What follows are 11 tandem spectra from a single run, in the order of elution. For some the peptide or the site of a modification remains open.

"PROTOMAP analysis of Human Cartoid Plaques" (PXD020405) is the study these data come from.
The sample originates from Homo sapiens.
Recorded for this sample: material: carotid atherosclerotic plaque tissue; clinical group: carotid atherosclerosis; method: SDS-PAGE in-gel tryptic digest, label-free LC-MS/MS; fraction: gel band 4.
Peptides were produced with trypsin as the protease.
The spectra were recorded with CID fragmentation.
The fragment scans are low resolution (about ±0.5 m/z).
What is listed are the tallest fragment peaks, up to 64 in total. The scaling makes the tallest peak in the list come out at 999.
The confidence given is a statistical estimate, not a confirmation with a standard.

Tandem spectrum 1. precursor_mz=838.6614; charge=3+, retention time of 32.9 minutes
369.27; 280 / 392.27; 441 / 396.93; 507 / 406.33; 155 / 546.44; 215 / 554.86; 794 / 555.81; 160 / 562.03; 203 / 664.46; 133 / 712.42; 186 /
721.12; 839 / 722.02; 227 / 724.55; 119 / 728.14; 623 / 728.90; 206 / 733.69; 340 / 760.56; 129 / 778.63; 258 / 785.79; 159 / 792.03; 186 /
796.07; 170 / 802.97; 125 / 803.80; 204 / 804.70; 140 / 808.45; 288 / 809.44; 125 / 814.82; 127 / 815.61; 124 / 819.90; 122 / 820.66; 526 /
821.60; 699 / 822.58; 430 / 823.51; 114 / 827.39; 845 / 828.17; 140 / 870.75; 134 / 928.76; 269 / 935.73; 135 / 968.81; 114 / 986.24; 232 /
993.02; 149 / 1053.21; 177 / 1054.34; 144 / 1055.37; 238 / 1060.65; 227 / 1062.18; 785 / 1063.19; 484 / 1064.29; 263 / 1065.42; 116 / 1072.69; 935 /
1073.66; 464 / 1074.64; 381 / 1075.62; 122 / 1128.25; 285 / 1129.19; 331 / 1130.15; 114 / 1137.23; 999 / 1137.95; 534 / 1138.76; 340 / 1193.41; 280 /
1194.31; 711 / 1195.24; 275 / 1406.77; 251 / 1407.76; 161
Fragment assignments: y3 at 392.27; y6^2+ at 396.93; y9^2+ at 554.86; y12^2+ at 721.12; y13^2+ at 778.63; b7-H2O at 827.39; y16^2+ at 928.76; b18^2+ at 1062.18; y18^2+ at 1072.69; y19^2+ at 1137.23; y20^2+ at 1193.41
First choice: KLEC(+71.04)NGENDC(+57.02)GDNSDERDC(+57.02)GR
Conf.: low
Not ruled out: none

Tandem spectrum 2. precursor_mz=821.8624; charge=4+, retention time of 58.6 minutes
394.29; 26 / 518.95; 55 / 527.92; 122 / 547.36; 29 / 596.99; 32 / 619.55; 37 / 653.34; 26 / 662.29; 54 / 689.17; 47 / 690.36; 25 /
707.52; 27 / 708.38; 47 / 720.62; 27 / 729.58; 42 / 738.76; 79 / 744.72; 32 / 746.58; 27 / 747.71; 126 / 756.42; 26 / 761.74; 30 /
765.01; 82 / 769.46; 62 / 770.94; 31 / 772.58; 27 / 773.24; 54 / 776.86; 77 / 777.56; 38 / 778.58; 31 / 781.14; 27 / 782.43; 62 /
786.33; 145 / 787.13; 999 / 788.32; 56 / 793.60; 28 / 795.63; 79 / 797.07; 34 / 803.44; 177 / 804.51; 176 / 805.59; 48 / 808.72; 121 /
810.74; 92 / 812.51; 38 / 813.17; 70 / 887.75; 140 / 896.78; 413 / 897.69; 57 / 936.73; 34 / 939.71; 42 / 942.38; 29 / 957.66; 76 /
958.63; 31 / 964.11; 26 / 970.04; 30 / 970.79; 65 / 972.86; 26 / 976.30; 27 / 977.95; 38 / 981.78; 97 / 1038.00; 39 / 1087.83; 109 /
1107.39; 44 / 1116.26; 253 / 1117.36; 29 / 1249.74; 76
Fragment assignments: y11^2+ at 527.92; y16^2+ at 747.71; y8 at 787.13; y8 iso1 at 788.32; b18^2+ at 803.44; b20^2+ at 896.78; b24^2+ at 1087.83; b25^2+ at 1116.26
First choice: GPAGPP(+15.99)GGP(+15.99)GDKGDP(+15.99)GEDGQP(+15.99)GPDGPP(+15.99)GPAGTTGQR
Conf.: very low
Not ruled out: none

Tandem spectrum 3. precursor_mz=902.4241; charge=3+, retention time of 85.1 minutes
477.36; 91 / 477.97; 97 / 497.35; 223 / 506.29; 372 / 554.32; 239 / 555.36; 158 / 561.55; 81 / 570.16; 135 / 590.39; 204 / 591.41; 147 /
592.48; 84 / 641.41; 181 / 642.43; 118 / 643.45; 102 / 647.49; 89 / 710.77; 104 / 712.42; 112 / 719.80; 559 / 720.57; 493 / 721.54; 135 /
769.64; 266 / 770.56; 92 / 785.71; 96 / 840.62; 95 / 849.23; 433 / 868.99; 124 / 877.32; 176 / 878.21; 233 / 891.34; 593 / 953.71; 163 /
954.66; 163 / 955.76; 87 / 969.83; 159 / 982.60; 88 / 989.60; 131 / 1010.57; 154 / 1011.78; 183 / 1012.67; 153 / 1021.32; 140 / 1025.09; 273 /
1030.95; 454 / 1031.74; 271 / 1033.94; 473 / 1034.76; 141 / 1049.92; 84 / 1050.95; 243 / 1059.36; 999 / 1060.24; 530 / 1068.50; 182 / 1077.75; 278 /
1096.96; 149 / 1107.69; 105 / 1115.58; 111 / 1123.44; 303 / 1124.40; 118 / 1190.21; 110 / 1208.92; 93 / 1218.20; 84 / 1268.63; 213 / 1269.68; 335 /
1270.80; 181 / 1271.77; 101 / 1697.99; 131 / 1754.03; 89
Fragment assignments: none
First choice: no peptide assigned

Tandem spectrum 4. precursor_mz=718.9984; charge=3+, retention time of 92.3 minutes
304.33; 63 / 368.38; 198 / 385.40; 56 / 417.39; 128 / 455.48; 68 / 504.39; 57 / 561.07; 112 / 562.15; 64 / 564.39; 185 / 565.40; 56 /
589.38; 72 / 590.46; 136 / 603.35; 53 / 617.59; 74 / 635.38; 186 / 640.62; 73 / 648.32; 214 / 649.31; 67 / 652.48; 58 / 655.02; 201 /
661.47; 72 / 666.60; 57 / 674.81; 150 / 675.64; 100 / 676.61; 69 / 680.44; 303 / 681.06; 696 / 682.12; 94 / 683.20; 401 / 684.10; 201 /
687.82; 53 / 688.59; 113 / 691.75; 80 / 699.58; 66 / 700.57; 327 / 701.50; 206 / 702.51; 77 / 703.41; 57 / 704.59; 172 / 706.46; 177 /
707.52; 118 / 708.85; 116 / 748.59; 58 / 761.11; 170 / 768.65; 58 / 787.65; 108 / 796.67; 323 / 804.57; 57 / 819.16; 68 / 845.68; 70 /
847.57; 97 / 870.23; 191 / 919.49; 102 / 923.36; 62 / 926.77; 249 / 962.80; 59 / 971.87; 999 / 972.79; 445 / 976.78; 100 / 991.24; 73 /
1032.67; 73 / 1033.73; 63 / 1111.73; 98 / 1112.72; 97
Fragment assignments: y3 at 417.39; y8^2+ at 504.39; y4 at 564.39; y4 iso1 at 565.40; y10^2+ at 590.46; b6-NH3 at 603.35; y5 at 635.38; y11^2+ at 655.02; y12^2+ at 704.59; y6 at 706.46; b7 at 748.59; b14^2+ at 761.11; y13^2+ at 768.65; b15-H2O^2+ at 787.65; b15^2+ at 796.67; y14^2+ at 819.16; b8 at 847.57; b16^2+ at 870.23; y16^2+ or b17^2+ at 926.77; b18^2+ at 991.24
First choice: TTTTNTQVEGDDE(+57.02)AAFLER
Conf.: very low
Not ruled out: TTTTNTQVEGDD(+57.02)EAAFLER - very low; TTTTNTQVEGD(+57.02)DEAAFLER - very low; TTTTNTQVE(+57.02)GDDEAAFLER - very low

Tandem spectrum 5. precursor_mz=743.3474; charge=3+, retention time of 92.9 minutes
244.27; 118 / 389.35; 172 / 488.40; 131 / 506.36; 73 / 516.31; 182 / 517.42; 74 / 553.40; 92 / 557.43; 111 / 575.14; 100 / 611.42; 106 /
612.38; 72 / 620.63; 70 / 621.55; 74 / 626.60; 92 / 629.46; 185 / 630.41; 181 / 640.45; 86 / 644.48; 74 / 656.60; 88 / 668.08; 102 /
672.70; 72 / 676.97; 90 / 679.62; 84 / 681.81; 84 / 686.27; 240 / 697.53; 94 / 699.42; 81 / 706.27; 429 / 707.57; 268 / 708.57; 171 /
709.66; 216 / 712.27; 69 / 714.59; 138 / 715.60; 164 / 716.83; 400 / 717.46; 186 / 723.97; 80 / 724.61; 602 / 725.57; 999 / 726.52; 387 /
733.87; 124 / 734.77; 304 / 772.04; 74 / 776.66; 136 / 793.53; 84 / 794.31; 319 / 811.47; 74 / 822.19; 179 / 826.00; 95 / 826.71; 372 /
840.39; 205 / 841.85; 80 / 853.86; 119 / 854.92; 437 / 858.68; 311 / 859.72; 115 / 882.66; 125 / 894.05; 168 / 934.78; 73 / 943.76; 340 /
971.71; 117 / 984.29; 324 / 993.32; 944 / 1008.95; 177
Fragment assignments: none
First choice: unassigned

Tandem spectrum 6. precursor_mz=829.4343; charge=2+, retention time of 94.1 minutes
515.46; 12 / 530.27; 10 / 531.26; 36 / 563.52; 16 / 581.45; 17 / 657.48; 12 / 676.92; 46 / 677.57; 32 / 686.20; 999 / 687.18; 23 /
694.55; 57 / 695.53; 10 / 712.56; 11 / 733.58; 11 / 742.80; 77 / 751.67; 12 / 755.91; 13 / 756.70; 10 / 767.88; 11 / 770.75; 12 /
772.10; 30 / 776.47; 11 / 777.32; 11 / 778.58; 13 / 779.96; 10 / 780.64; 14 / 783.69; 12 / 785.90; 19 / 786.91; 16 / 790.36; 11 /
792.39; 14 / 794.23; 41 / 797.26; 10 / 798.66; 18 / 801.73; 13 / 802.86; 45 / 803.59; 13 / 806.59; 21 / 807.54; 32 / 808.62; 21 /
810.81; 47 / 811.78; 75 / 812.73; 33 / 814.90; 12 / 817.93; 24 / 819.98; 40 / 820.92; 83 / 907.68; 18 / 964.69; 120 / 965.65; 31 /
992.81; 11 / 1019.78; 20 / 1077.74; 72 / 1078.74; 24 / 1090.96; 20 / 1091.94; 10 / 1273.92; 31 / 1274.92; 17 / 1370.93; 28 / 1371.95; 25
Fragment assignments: y6 at 677.57; y13^2+ at 686.20; b7 at 694.55; b7 iso1 at 695.53; y14^2+ at 742.80; y7 at 806.59; precursor-H2O^2+ at 820.92; y9 at 964.69; y9 iso1 at 965.65; y10 at 1077.74; y10 iso1 at 1078.74; y12 at 1273.92; y12 iso1 at 1274.92; y13 at 1370.93; y13 iso1 at 1371.95
First choice: SSLPPVLGTESD(+57.02)ATVK
Conf.: low
Not ruled out: SSLPPVLGTE(+57.02)SDATVK - very low

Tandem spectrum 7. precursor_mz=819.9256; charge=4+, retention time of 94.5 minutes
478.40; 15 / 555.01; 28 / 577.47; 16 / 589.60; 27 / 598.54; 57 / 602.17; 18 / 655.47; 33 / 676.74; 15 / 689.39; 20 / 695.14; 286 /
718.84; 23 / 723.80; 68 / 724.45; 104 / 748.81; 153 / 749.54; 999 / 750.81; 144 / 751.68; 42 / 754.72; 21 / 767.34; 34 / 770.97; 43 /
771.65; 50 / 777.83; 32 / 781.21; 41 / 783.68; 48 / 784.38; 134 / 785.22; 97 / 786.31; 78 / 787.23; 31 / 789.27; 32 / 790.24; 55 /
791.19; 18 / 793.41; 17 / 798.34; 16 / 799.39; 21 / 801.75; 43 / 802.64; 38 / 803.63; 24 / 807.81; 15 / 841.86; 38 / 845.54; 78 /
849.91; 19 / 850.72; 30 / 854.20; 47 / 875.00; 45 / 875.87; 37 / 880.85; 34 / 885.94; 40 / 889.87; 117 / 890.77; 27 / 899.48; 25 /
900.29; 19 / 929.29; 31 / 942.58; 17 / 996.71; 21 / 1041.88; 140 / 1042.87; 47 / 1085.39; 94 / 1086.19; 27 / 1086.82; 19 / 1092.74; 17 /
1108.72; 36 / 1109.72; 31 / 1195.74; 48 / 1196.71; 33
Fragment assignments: b7 at 655.47; y20^3+ at 695.14; a8 at 724.45; y14^2+ at 749.54; b19^2+ at 889.87; y20^2+ at 1041.88; y21^2+ at 1085.39; b12 at 1108.72; b12 iso1 at 1109.72; b13 at 1195.74; b13 iso1 at 1196.71
First choice: RVASGPSPGEGISPQSAQ(+0.98)APQAPGDNHVVPVLR
Conf.: low
Not ruled out: RVASGPSPGEGISPQSAQAPQAPGDN(+0.98)HVVPVLR - very low; RVASGPSPGEGISPQ(+0.98)SAQAPQAPGDNHVVPVLR - very low

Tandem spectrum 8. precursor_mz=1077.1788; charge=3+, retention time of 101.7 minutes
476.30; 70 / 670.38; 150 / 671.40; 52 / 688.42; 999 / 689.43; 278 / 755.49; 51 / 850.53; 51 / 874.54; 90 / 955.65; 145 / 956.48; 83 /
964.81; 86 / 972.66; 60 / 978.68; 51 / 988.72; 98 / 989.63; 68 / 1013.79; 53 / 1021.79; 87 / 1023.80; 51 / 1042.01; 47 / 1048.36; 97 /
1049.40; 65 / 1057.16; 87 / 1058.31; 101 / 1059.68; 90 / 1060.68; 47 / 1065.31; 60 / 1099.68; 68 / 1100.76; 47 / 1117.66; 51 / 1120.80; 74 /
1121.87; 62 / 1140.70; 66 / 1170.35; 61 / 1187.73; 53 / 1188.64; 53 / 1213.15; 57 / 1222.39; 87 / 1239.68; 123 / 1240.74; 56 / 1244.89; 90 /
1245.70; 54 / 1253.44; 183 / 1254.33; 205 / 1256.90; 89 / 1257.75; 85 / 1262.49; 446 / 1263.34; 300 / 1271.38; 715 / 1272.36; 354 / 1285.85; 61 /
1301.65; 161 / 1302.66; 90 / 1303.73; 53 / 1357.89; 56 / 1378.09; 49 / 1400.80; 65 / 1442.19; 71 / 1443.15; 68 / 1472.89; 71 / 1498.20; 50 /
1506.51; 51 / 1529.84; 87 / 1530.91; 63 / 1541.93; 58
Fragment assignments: y4 at 476.30; y6-H2O at 670.38; y6 at 688.42; y6 iso1 at 689.43; b6-NH3 at 755.49; b15^2+ at 850.53; y8 at 874.54; b17-H2O^2+ or b8-NH3 at 955.65; b17^2+ at 964.81; b8 at 972.66; y9 at 988.72; y9 iso1 at 989.63; b18^2+ at 1021.79; b19-H2O^2+ at 1048.36; b19^2+ at 1057.16; y10-NH3 at 1099.68; b10-NH3 at 1140.70; y11 at 1187.73; b11-NH3 at 1239.68; b11-NH3 iso1 at 1240.74; b23-H2O^2+ at 1262.49; b23^2+ at 1271.38; y12 at 1301.65; y12 iso1 at 1302.66; b12 at 1357.89; y13 at 1400.80; b13 at 1472.89; b27^2+ at 1506.51; y14 at 1529.84; y14 iso1 at 1530.91
First choice: QKQEEESLGQVTDQVEVNAQNSVPDEEAK isolated at M+1
Conf.: moderate
Not ruled out: none

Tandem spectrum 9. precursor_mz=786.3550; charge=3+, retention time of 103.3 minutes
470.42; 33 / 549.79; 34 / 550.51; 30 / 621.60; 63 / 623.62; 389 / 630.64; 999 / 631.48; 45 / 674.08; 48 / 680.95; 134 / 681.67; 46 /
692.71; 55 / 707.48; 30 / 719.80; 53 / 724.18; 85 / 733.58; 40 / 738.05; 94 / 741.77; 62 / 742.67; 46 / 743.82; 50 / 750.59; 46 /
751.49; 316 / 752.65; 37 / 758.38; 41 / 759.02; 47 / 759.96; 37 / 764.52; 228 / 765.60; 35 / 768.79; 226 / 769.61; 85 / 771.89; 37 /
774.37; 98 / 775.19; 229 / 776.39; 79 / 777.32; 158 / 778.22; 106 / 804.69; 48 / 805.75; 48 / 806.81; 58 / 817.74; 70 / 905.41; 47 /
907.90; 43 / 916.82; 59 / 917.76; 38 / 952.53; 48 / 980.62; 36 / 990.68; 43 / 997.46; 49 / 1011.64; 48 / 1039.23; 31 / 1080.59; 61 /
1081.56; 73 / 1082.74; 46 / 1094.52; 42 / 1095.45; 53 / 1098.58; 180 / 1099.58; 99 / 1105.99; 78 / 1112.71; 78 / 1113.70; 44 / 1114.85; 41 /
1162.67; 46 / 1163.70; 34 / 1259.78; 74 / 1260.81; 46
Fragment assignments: y11^2+ at 630.64; y12^2+ at 680.95; b6 at 724.18; b13-H2O^2+ at 738.05; y6 at 751.49; y6 iso1 at 752.65; y13^2+ at 774.37; y14^2+ at 817.74; y8 at 952.53; b8 at 997.46; b9-NH3 at 1081.56; b9-NH3 iso1 at 1082.74; b9 at 1098.58; b9 iso1 at 1099.58; y10 at 1162.67; y10 iso1 at 1163.70; y11 at 1259.78; y11 iso1 at 1260.81
First choice: YTC(+57.02)QGNSWTPPISNSLTC(+57.02)E(+14.02)K
Conf.: very low
Not ruled out: none

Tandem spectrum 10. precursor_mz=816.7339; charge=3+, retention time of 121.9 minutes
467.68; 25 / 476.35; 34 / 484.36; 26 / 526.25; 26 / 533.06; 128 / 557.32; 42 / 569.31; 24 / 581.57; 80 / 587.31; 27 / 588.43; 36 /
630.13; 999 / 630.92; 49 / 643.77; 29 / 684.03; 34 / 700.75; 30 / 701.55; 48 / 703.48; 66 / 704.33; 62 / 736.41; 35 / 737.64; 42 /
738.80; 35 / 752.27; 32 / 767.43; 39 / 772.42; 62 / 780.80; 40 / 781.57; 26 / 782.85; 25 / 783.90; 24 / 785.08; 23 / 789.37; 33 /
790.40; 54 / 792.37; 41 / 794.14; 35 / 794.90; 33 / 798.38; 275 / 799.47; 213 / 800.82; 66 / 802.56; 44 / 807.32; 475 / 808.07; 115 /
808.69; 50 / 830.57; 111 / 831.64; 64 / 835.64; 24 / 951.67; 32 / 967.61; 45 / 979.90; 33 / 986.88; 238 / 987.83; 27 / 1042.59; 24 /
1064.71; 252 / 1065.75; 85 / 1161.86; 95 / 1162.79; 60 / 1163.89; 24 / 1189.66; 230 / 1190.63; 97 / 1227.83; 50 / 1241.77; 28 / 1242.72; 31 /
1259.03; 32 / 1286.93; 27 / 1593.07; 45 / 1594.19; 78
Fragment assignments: b4 at 476.35; y9^2+ at 533.06; y10^2+ at 581.57; y11^2+ at 630.13; b6 at 701.55; y12^2+ at 703.48; b7 at 830.57; b7 iso1 at 831.64; y8 at 967.61; y17^2+ at 986.88; b9 at 1042.59; y9 at 1064.71; y9 iso1 at 1065.75; y10 at 1161.86; y10 iso1 at 1162.79; b10 at 1189.66; b10 iso1 at 1190.63
First choice: EAFQPQEPDFPPPPPDLEQLR isolated at M+1
Conf.: very low
Not ruled out: none

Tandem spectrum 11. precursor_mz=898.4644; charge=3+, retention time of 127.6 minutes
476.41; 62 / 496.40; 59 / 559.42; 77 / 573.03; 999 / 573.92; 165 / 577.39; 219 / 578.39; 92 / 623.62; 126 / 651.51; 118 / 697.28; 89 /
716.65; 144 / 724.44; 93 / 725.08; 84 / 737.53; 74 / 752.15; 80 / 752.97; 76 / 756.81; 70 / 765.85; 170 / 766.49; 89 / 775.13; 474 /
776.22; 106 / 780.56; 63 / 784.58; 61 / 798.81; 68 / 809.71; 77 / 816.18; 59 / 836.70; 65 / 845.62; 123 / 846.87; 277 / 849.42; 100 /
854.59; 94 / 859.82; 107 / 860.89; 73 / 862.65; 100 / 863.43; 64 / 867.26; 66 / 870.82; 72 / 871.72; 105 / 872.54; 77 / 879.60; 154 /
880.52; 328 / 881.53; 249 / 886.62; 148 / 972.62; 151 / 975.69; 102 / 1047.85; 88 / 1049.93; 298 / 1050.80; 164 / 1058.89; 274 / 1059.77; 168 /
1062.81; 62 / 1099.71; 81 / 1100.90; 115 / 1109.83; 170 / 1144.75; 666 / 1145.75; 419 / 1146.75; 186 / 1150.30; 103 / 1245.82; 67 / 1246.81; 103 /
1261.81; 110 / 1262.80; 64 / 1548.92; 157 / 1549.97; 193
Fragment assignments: b4 at 476.41; y4 at 496.40; b5-H2O at 559.42; y10^2+ at 573.03; b5 at 577.39; b5 iso1 at 578.39; y11^2+ at 623.62; y12^2+ at 716.65; b13^2+ at 724.44; y6 at 737.53; b14^2+ at 775.13; y13^2+ at 780.56; y14^2+ at 816.18; y7 at 836.70; y15^2+ at 859.82; b8 at 862.65; b9 at 975.69; y9 at 1047.85; y19^2+ at 1058.89; b10 at 1062.81; y10 at 1144.75; y10 iso1 at 1145.75; y11 at 1245.82; b12 at 1261.81; b12 iso1 at 1262.80; b14 at 1548.92
First choice: FTQVTPTSLSAQWTPPNVQLTGYR isolated at M+1
Conf.: low
Not ruled out: FTQVTPTSLSAQWTPPN(+0.98)VQLTGYR - very low; FTQVTPTSLSAQ(+0.98)WTPPNVQLTGYR - very low
Organism: Homo sapiens